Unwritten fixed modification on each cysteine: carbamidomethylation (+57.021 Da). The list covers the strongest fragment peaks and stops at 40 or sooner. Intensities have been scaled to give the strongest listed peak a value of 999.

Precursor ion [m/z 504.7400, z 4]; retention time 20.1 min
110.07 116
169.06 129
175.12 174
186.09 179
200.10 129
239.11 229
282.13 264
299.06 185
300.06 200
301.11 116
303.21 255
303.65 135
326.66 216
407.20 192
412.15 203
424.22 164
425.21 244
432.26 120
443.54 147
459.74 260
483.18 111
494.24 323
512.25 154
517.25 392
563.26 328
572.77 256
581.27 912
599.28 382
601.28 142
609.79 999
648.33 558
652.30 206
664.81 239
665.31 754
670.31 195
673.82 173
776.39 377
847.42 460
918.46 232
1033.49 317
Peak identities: 175.12: y1 +R; 303.21: y2 +K; 432.26: y3 +E; 648.33: y5 +SE; 776.39: y6 +Q; 847.42: y7 +A; 424.22: y7^2+; 918.46: y8 +A; 459.74: y8^2+; 1033.49: y9 +D; 517.25: y9^2+; 609.79: y11^2+ +GQ; 673.82: y12^2+ +Q; 239.11: b2 +HT; 425.21: b4 +SV; 512.25: b5 +S; 599.28: b6 +S; 670.31: b7 +A; 572.77: y10-NH3^2+; 601.28: y11-NH3^2+; 664.81: y12-H2O^2+; 665.31: y12-NH3^2+; 407.20: b4-H2O; 494.24: b5-H2O; 652.30: b7-H2O; 326.66: b7-H2O^2+; 186.09: int QG; 200.10: int AQ; 301.11: int GQD; 110.07: imm(H)
Ranking: {"HTSVSSAQGQDAAQSEEKR": 0.99}
Modified residues: none
Elemental formula: C79H130N28O34
Matched intensity: 77%
Bonds covered: 14 of 18
Source protein: Cornulin (CRNN, Q9UBG3)
Position in protein: 461-479
Measured neutral mass: 2014.931 Da
Order not shown by the fragments: H1-T2, S3-V4, G9-Q10, S15-E16

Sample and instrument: The sample was prepared from Homo sapiens. Fragmentation method: HCD.